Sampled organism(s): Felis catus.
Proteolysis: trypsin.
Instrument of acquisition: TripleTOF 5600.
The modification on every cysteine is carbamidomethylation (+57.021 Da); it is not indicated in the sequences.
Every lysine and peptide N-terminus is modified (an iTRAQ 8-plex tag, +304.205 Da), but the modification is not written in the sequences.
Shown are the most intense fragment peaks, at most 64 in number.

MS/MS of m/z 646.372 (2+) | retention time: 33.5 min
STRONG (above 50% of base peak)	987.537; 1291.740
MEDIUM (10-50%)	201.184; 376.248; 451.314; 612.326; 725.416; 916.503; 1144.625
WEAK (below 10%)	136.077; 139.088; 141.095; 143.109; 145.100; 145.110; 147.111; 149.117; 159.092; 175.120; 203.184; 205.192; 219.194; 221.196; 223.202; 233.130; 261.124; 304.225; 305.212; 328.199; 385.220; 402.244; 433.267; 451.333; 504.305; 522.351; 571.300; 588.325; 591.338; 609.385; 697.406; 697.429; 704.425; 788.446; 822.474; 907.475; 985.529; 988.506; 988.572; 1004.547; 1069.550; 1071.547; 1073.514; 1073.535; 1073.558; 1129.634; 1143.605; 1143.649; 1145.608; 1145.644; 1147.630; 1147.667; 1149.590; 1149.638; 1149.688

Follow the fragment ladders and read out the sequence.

With m/z 646.372 and charge 2+, the precursor has a neutral mass of 1290.729 Da.

Start at 19.018 (water plus a proton) and follow the y series from the C-terminus:
y1 175.120: +156.102 = R
y(n) 402.244: +227.124 = a gap that may be A + R, or L/I + N, or Q + V (this step gives no order)
y(n) 588.325: +186.081 = W
y(n) 788.446: +200.121 = a gap that may be L/I + S, or T + V (this step gives no order)
y(n) 916.503: +128.057 = a gap that may be Q, or A + G (this step gives no order)
From the last y ion up to MH+: 375.23 = A with the terminal +304.21

The b-ion series, read from the N-terminus, with a start of 1.007 (one proton):
b1 376.248: +375.241 = A with the terminal +304.21
b2 433.267: +57.019 = G
b3 504.305: +71.038 = A
b4 591.338: +87.033 = S
b5 704.425: +113.087 = L/I
b(n) 1004.547: +300.122 = a gap that may be H + Y, or N + W (this step gives no order)
Mass difference, last b ion to MH+ minus H2O: 269.18 = a gap that may be L/I + R (this step gives no order)

Joining the ladders at b 1004.547 and y 402.244: 114.05 = a mass that would fit N, or G + G
Joining the ladders at b 1004.547 and y 175.120: 113.08 = L/I

Sequence with mass gaps: AGASLW<114.05>LR. Any L could be I.

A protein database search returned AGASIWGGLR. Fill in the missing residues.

- GG: calculated 114.043, observed 114.05
Whole peptide: calculated 1290.735 Da, measured 1290.729.

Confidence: 0.99
Annotation: 159.092 = imm(W), 175.120 = y1, 305.212 = cleaved tag, 328.199 = y3-NH3, 376.248 = b1, 385.220 = y4-NH3, 402.244 = y4, 433.267 = b2, 504.305 = b3, 571.300 = y5-NH3, 588.325 = y5, 591.338 = b4, 704.425 = b5, 788.446 = y7, 916.503 = y9, 1004.547 = b8, 1291.740 = precursor